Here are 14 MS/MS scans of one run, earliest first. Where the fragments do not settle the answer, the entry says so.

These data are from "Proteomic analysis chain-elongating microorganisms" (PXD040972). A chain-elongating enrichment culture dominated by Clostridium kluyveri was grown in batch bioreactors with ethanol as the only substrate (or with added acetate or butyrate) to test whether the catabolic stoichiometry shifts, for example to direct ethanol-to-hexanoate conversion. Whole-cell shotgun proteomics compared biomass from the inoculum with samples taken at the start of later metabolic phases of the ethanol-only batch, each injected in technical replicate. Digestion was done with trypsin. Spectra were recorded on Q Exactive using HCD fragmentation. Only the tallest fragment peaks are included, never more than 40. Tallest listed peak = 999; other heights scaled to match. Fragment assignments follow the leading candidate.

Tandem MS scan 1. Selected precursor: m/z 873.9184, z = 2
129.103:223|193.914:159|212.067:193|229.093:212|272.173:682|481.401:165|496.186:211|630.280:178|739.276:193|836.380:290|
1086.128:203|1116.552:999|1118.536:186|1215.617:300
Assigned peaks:
* 272.173 = y2
* 1116.552 = y10
* 1215.617 = y11
* 229.093 = b2
* 630.280 = b7
* 212.067 = b2-NH3
Match: NNSGGTVGTMNNEVVPR at M+1
Confidence: probable, 90%
Bonds covered: 4 of 16; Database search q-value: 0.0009; Order not shown by the fragments: S3-T6, G8-V15, P16-R17

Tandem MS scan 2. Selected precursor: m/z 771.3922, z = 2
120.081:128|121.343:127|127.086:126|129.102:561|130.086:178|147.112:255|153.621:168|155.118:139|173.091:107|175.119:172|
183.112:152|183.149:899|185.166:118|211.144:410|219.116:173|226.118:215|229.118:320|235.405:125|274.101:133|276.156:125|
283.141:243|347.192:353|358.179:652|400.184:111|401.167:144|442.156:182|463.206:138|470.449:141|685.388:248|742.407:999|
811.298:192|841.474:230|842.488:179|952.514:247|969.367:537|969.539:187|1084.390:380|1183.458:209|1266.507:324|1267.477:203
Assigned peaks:
* 147.112 = y1
* 276.156 = y2
* 347.192 = y3
* 685.388 = y6
* 742.407 = y7
* 841.474 = y8
* 969.539 = y9
* 229.118 = b2
* 401.167 = b4
* 129.102 = y1-H2O
* 130.086 = y1-NH3
* 952.514 = y9-NH3
* 274.101 = int GDT
* 283.141 = int GPQ
Match: IDGDTAQVGPQIAEK
Confidence: confident, 99%
Bonds covered: 9 of 14; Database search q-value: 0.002; Order not shown by the fragments: I1-D2, G3-D4, T5-A6, P10-I12

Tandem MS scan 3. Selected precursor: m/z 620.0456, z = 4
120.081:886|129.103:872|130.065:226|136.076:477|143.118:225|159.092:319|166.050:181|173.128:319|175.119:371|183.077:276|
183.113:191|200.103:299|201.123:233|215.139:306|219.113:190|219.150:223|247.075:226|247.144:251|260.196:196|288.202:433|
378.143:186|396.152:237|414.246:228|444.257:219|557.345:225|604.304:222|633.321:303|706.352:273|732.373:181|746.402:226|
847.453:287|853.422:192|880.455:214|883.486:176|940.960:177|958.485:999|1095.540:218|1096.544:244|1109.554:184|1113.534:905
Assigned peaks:
* 175.119 = y1
* 288.202 = y2
* 633.321 = y5
* 958.485 = y8
* 1095.540 = y9
* 940.960 = y16²⁺
* 200.103 = b2
* 183.077 = b2-NH3
* 378.143 = int EEH-H2O
* 396.152 = int EEH
* 1096.544 = y9+i
Match: AQEEHPEAEM[Oxidation]LVHPEVSEEIR at M+2
Confidence: probable, 90%
Bonds covered: 7 of 20; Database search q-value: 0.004; Order not shown by the fragments: A1-Q2, E3-H5, P6-V12, P14-V16, S17-E19

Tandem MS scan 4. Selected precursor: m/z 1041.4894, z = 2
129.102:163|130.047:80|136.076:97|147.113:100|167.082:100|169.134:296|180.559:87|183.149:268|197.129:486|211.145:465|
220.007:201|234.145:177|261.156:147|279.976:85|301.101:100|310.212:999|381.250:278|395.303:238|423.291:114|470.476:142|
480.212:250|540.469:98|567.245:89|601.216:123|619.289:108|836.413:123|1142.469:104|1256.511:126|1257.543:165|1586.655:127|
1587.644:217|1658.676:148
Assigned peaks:
* 147.113 = y1
* 234.145 = y2
* 480.212 = y4
* 1142.469 = y10
* 1256.511 = y11
* 1586.655 = y15
* 211.145 = b2
* 310.212 = b3
* 423.291 = b4
* 129.102 = y1-H2O
* 183.149 = a2
* 395.303 = a4
* 169.134 = int PV-CO
* 197.129 = int PV
* 381.250 = int PVIA
Match: IPVIAGTGN[Deamidated]NC[Carbamidomethyl]TQSSVDMSK at M+2
Confidence: likely, 75%
Lower-ranked matches: IPVIAGTGNN[Deamidated]C[Carbamidomethyl]TQSSVDMSK at M+2, unlikely, 15%

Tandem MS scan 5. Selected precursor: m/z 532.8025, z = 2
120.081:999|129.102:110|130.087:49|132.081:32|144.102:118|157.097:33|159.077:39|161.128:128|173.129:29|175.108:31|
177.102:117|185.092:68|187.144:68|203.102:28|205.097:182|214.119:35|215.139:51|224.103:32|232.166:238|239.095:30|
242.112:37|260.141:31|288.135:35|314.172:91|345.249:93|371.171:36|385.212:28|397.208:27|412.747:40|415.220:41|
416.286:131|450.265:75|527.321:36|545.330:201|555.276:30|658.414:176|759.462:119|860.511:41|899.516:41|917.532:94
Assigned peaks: nothing assigned
Match: none found

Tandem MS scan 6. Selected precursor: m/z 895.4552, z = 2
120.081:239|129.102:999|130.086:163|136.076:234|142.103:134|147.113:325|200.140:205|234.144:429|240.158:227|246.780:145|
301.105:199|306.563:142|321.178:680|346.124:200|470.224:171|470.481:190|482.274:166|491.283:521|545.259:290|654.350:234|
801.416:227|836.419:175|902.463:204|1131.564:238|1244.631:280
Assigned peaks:
* 147.113 = y1
* 234.144 = y2
* 321.178 = y3
* 491.283 = y5
* 654.350 = y6
* 801.416 = y7
* 902.463 = y8
* 1131.564 = y10
* 200.140 = b2
* 545.259 = b5
* 129.102 = y1-H2O
* 130.086 = y1-NH3
* 346.124 = int TED
* 120.081 = imm(F)
* 136.076 = imm(Y)
Match: KATEDLTQTFYGISSK at M+1
Confidence: confident, 99%
Bonds covered: 10 of 15; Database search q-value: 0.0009; Order not shown by the fragments: K1-A2, T3-D5, T7-Q8, G12-I13

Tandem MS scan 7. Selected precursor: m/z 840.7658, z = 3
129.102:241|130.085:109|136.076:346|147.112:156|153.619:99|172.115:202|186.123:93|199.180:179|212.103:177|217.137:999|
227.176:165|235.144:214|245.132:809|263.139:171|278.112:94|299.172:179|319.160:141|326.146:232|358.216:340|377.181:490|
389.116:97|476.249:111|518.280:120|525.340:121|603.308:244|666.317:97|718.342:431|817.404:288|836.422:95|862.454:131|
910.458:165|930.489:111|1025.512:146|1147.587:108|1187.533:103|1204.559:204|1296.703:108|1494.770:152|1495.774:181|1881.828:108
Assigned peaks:
* 147.112 = y1
* 518.280 = y4
* 862.454 = y7
* 1025.512 = y8
* 1494.770 = y13
* 910.458 = y16²⁺
* 245.132 = b2
* 358.216 = b3
* 129.102 = y1-H2O
* 130.085 = y1-NH3
* 217.137 = a2
* 199.180 = int II-CO
* 212.103 = int NP
* 227.176 = int II
* 326.146 = int NNP
* 136.076 = imm(Y)
* 1495.774 = y13+i
Match: MIIINNPNNPTGTIYSKEELEK at M+2
Confidence: likely, 65%
Lower-ranked matches: MIIIN[Deamidated]NPNNPTGTIYSKEELEK at M+1, unlikely, 10%; MIIINN[Deamidated]PNNPTGTIYSKEELEK at M+1, unlikely, 10%
A deamidated peptide is hard to tell from a heavier isotope of the unmodified one.

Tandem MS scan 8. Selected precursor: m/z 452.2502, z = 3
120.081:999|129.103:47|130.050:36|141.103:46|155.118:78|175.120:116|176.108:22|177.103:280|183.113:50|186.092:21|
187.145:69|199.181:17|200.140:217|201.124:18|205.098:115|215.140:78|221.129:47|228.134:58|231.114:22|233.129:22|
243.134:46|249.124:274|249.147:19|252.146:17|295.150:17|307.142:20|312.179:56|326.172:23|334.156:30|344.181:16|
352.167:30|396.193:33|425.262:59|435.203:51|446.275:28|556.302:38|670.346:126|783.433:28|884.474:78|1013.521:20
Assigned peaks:
* 175.120 = y1
* 312.179 = y2
* 425.262 = y3
* 556.302 = y4
* 670.346 = y5
* 783.433 = y6
* 884.474 = y7
* 1013.521 = y8
* 228.134 = b2
* 295.150 = y2-NH3
* 200.140 = a2
* 326.172 = int LET-H2O
* 344.181 = int LET
Match: NILETINMIHR at M+1
Confidence: confident, 99%
Bonds covered: 9 of 10; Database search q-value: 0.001; Order not shown by the fragments: N1-I2

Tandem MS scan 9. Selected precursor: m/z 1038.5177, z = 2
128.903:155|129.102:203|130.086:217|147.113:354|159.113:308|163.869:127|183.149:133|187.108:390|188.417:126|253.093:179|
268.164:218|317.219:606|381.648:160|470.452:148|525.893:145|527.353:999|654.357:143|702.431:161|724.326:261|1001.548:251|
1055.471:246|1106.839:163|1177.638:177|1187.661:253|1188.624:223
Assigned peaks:
* 147.113 = y1
* 317.219 = y3
* 527.353 = y5
* 1001.548 = y9
* 187.108 = b2
* 724.326 = b7
* 129.102 = y1-H2O
* 130.086 = y1-NH3
* 268.164 = b3-H2O
* 1055.471 = b10-H2O
* 159.113 = a2
* 253.093 = int HD
Match: SVVDAHDYSVSC[Carbamidomethyl]NLPIGLK at M+2
Confidence: probable, 90%
Bonds covered: 6 of 18; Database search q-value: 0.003; Order not shown by the fragments: S1-V2, V3-D7, Y8-V10, S11-L14, P15-I16, G17-L18

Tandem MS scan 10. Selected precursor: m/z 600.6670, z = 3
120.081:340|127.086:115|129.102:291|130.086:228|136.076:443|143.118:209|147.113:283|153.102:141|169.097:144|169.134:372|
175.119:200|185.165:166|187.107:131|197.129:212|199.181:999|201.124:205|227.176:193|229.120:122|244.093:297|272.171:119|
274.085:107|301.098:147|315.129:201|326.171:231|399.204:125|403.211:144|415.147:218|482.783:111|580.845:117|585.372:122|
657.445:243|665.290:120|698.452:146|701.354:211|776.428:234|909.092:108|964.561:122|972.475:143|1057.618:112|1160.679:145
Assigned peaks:
* 175.119 = y1
* 272.171 = y2
* 585.372 = y5
* 698.452 = y6
* 964.561 = y8
* 482.783 = y8²⁺
* 1160.679 = y10
* 580.845 = y10²⁺
* 227.176 = b2
* 199.181 = a2
Match: LLPNSDPVHEISIIPR
Confidence: probable, 90%
Bonds covered: 7 of 15; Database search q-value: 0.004; Order not shown by the fragments: P3-D6, P7-V8, H9-E10, S12-I14

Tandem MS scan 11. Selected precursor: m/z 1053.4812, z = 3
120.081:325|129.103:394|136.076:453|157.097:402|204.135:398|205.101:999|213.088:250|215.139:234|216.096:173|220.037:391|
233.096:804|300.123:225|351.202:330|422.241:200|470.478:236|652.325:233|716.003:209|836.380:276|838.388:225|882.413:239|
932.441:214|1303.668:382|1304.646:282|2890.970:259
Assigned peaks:
* 204.135 = y2
* 351.202 = y3
* 422.241 = y4
* 652.325 = y12²⁺
* 233.096 = b2
* 129.103 = y1-H2O
* 205.101 = a2
* 213.088 = int PD
* 120.081 = imm(F)
* 136.076 = imm(Y)
Match: TMAPDSAGSQFFIMAN[Deamidated]NAPHLDGQYAAFGK
Confidence: unlikely, 25%
Lower-ranked matches: TMAPDSAGSQFFIMANN[Deamidated]APHLDGQYAAFGK, unlikely, 25%; TMAPDSAGSQ[Deamidated]FFIMANNAPHLDGQYAAFGK, unlikely, 5%

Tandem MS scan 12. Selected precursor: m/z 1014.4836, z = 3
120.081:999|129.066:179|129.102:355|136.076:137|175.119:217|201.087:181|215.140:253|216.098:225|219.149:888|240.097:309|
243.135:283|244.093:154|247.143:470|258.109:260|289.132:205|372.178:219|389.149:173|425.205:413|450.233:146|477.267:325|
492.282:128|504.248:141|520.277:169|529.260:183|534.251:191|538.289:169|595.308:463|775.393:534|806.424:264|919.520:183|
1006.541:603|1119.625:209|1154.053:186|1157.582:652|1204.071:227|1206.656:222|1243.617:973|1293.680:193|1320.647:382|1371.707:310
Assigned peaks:
* 175.119 = y1
* 534.251 = y4
* 1243.617 = y11
* 1371.707 = y12
* 1154.053 = y20²⁺
* 247.143 = b2
* 504.248 = b4
* 219.149 = a2
* 389.149 = int EQM
* 120.081 = imm(F)
Match: FVEQMVSEFTENEVKPIAAEIDETER at M+1
Confidence: likely, 80%
Lower-ranked matches: FVEQMVSEFTEN[Deamidated]EVKPIAAEIDETER, unlikely, 10%
A deamidated peptide is hard to tell from a heavier isotope of the unmodified one.

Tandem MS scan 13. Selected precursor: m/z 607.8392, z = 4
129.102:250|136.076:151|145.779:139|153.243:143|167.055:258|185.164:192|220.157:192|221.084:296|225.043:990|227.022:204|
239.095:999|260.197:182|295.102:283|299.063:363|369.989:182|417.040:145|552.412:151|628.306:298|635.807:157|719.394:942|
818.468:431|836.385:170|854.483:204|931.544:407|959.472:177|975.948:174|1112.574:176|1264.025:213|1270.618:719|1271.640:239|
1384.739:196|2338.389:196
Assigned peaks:
* 260.197 = y2
* 719.394 = y7
* 818.468 = y8
* 931.544 = y9
* 1270.618 = b12
* 635.807 = b12²⁺
* 129.102 = y1-H2O
Match: ASEEIIRDGIADIILVGSESVIK at M+1
Confidence: possible, 60%

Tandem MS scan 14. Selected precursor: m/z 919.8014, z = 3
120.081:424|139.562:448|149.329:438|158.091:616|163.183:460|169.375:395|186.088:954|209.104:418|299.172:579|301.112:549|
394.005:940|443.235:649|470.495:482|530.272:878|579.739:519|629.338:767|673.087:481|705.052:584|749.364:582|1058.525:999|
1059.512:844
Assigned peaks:
* 443.235 = y4
* 530.272 = y5
* 629.338 = y6
* 1058.525 = y10
* 186.088 = b2
* 299.172 = b3
* 158.091 = a2
Match: NAIEAGVNVSLETGMLVNSEVVSGPNR at M+1
Confidence: possible, 55%